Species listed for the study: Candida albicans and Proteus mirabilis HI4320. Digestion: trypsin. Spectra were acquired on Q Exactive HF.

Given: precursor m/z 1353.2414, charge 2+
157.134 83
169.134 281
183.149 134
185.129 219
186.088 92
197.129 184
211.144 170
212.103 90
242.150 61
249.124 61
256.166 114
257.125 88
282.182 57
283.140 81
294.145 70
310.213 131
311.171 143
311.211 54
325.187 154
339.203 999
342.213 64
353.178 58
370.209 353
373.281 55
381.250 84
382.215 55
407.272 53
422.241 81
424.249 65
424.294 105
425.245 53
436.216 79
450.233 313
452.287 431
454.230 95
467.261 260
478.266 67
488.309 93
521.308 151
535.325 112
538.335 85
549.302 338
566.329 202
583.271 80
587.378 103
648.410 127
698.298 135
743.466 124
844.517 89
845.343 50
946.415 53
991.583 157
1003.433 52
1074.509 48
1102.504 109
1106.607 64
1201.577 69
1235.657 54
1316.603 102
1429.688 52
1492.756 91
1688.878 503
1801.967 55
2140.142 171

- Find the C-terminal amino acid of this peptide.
  K, lysine.

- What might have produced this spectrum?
  - LAANPVPLQIPVGAEEDFTGVVDLIK | 99%

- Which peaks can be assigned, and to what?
  a2 at 157.134, b2 at 185.129, b3 at 256.166, int. AAN at 257.125, int. ANP at 283.140, int. VPL at 310.213, int. NPV at 311.171, int. PVGA at 325.187, int. PLQ at 339.203, a4 at 342.213, b4 at 370.209, y3 at 373.281, b5-NH3 at 450.233, int. PLQI at 452.287, int. PVGAE at 454.230, b5 at 467.261, y4 at 488.309, int. PVPLQ at 535.325, a6 at 538.335, b6-NH3 at 549.302, b6 at 566.329, int. PVGAEE at 583.271, y5 at 587.378, int. PVPLQI at 648.410, y7 at 743.466, y8 at 844.517, y9 at 991.583, y10 at 1106.607, y11 at 1235.657, y14 at 1492.756, y16 at 1688.878, y17 at 1801.967, y20 at 2140.142

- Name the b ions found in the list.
  b2, b3, b4, b5 and b6.

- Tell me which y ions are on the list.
  y3, y4, y5, y7, y8, y9, y10, y11, y14, y16, y17 and y20.